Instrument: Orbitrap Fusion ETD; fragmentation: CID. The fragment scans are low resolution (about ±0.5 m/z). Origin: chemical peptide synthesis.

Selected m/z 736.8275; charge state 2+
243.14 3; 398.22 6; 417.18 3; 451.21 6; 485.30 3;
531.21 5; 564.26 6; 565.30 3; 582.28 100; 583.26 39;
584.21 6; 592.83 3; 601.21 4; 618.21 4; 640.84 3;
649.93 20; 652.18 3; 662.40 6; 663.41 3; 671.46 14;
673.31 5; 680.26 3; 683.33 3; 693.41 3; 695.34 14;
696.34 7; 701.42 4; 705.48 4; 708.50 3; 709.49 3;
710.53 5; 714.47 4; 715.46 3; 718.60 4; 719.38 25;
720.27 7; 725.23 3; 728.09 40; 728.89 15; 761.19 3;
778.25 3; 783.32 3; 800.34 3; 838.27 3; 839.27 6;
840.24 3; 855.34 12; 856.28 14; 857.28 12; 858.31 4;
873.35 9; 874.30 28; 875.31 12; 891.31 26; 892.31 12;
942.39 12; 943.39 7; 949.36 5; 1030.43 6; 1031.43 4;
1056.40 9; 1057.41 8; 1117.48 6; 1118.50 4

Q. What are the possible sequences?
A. SSNQNSC(cam)LPSHEL 0.99

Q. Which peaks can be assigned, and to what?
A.
- 582.28: y5
- 728.09: p-H2O(2+)
- 583.26: y5 13C
- 874.30: b8-NH3
- 891.31: b8
- 649.93: y11(2+)
- 695.34: y6
- 671.46: b12(2+)
- 942.39: y8
- 875.31: b8-NH3 13C
- 892.31: b8 13C
- 855.34: y7
- 1056.40: y9
- 873.35: b8-H2O
- 943.39: y8 13C
- 696.34: y6 13C
- 564.26: y5-H2O
- 398.22: y3
- 531.21: b5
- 601.21: b6-NH3
- 618.21: b6
- 243.14: y2-H2O
- 761.19: b7-NH3
- 485.30: y4
- 778.25: b7
- 417.18: b4